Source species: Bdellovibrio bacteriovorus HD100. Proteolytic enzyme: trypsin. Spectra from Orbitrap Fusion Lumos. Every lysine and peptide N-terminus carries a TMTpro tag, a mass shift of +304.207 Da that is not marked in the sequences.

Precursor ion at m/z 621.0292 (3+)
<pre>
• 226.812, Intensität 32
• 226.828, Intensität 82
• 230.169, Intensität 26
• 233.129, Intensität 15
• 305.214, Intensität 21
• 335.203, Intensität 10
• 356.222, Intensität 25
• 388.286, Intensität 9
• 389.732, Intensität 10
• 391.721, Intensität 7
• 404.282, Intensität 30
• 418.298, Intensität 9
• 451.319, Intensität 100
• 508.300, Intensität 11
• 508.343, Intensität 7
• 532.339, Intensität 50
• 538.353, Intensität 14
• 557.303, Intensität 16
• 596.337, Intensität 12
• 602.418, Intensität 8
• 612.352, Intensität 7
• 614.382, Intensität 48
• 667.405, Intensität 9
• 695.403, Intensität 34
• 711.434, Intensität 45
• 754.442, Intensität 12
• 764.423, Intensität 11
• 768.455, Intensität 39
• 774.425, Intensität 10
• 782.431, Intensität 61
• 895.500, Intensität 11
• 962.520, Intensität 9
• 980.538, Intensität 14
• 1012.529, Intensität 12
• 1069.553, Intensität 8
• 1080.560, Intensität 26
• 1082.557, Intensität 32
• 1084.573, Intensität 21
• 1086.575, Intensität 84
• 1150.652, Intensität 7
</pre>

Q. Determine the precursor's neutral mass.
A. Neutral mass: 1860.066 Da; formula: (m/z − 1.00728) × 3.

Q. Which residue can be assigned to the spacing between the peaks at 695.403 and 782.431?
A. Gap of 87.028 observed, consistent with residue mass 87.032 for serine (S).

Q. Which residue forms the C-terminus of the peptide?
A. Lysine [K].

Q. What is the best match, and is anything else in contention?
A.
- VQYSPTLGPYK	very strong, 99%

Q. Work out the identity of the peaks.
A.
451.319 y1
782.431 b4
532.339 b2
614.382 y2
711.434 y3
768.455 y4
695.403 b3
404.282 b1
356.222 y3++
305.214 intact tag
980.538 b6
754.442 a4
764.423 b4-H2O
667.405 a3
962.520 b6-H2O

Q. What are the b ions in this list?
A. b1, b2, b3, b4 and b6.